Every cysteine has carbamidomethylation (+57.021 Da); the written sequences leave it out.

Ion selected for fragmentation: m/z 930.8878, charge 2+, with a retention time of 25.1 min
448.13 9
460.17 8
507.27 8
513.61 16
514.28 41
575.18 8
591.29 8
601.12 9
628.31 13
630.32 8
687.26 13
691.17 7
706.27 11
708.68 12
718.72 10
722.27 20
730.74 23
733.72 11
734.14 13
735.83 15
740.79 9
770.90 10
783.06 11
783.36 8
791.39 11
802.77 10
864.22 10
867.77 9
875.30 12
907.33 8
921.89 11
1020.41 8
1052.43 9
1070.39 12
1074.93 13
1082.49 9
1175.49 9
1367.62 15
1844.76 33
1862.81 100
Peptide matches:
1. AGFDDTDGQYYNPQNR - 0.90
Modified residues: none
Elemental formula: C79H109N23O30
Precursor error: -5.4 ppm
Intensity explained: 22%
From protein: Transporter (BKM63_19235, A0A1J7CKC4)
Residues: 111-126
Organism: Flavobacterium johnsoniae
Order not shown by the fragments: A1-D7, P13-R16
Peak annotations:
448.13 9 n/a
460.17 8 n/a
507.27 8 n/a
513.61 16 n/a
514.28 41 y4
575.18 8 n/a
591.29 8 n/a
601.12 9 n/a
628.31 13 y5
630.32 8 n/a
687.26 13 n/a
691.17 7 n/a
706.27 11 n/a
708.68 12 n/a
718.72 10 n/a
722.27 20 b7
730.74 23 n/a
733.72 11 n/a
734.14 13 n/a
735.83 15 n/a
740.79 9 n/a
770.90 10 n/a
783.06 11 n/a
783.36 8 n/a
791.39 11 y6
802.77 10 n/a
864.22 10 n/a
867.77 9 n/a
875.30 12 n/a
907.33 8 b9
921.89 11 parent-H2O^2
1020.41 8 n/a
1052.43 9 n/a
1070.39 12 b10
1074.93 13 n/a
1082.49 9 y8
1175.49 9 n/a
1367.62 15 n/a
1844.76 33 n/a
1862.81 100 n/a

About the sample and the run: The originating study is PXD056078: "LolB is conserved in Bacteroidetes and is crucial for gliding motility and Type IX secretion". The sample was obtained from Flavobacterium johnsoniae. enzyme=trypsin. Acquisition instrument: timsTOF Pro.